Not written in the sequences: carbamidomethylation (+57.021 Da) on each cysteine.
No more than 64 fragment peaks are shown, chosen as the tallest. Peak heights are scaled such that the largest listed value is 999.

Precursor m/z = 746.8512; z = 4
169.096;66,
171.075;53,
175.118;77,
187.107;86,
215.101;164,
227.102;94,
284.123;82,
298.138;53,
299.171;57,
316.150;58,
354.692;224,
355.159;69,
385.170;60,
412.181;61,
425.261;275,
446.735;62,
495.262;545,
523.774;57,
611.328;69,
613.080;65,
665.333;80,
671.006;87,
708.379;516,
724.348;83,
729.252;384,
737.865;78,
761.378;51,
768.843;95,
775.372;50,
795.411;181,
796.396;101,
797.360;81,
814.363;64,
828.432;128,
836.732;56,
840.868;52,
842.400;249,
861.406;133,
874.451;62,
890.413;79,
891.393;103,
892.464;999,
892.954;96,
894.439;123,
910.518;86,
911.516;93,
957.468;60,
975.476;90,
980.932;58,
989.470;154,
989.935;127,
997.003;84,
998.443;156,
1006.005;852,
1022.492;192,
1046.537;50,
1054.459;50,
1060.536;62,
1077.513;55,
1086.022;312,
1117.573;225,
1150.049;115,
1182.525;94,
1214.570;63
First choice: VDTSGPEQCPEEGRLPDAGPPSPADHLR (high, 99%)
Formula: C124H194N38O46S | Bond coverage: 21 of 27 | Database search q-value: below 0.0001
Peak labels: y1 = 175.118, y3 = 425.261, y5 = 611.328, y6 = 708.379, y6 2+ = 354.692, y7 = 795.411, y8 = 892.464, y8 2+ = 446.735, y9 2+ = 495.262, y10 = 1046.537, y10 2+ = 523.774, y11 = 1117.573, y13 2+ = 665.333, y16 2+ = 828.432, y17 2+ = 892.954, y18 2+ = 957.468, y19 2+ = 1006.005, y19 3+ = 671.006, y20 2+ = 1086.022, y20 3+ = 724.348, y21 2+ = 1150.049, y22 2+ = 1214.570, y23 3+ = 842.400, y24 3+ = 861.406, y25 3+ = 890.413, b2 = 215.101, b3 = 316.150, b8 = 814.363, b19 2+ = 998.443, y8-H2O = 874.451, y19-H2O 2+ = 997.003, y20-NH3 2+ = 1077.513, b3-H2O = 298.138, b4-H2O = 385.170, b19-NH3 2+ = 989.935, a2 = 187.107, PA internal = 169.096, PE internal = 227.102, GPE internal = 284.123, PEQ internal = 355.159, GPEQ internal = 412.181

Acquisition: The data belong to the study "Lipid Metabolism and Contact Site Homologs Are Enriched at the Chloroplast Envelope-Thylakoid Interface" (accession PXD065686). The sample analysed here came from Lathyrus oleraceus. Sample conditions: material: chloroplast membrane fraction; extract: sucrose gradient membrane fraction, in-gel tryptic digest. The protease here was trypsin. The peptides were measured on Orbitrap Eclipse.